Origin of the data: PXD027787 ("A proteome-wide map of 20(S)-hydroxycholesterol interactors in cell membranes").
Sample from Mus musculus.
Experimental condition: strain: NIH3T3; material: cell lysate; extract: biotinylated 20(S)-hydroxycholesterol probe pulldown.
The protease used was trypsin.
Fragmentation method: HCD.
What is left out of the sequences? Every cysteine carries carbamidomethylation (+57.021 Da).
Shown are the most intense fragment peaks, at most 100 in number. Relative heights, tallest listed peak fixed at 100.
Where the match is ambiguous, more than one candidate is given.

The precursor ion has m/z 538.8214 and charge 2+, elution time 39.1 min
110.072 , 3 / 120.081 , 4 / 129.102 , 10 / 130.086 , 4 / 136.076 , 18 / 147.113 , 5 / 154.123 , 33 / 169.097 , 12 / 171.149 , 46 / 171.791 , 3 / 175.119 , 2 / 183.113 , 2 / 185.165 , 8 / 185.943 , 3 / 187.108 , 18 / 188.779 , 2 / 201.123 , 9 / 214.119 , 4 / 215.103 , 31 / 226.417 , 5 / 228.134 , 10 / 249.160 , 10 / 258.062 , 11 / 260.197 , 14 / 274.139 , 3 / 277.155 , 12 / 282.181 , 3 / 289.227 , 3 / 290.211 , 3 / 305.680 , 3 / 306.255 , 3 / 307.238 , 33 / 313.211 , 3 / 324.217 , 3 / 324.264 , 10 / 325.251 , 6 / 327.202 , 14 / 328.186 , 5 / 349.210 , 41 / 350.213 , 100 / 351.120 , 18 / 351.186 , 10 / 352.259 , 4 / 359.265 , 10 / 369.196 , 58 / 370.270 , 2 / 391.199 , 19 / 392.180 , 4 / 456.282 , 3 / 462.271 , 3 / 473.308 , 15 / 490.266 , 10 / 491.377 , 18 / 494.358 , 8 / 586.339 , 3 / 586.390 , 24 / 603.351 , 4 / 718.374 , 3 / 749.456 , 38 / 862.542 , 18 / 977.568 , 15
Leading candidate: VDIYLNVLK (near certain)
Modified residues: none
Formula: C51H85N11O14
Matched intensity: 35%
Backbone bonds with an ion: 8 of 8
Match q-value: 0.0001
Order not shown by the fragments: none
Annotated peaks: {"147.113": "y1", "260.197": "y2", "359.265": "y3", "473.308": "y4", "586.390": "y5", "749.456": "y6", "862.542": "y7", "977.568": "y8", "215.103": "b2", "328.186": "b3", "718.374": "b6", "129.102": "y1-H2O", "130.086": "y1-NH3", "456.282": "y4-NH3", "187.108": "a2", "327.202": "internal LNV", "391.199": "internal YLN", "392.180": "internal DIY", "490.266": "internal YLNV", "136.076": "immonium Y"}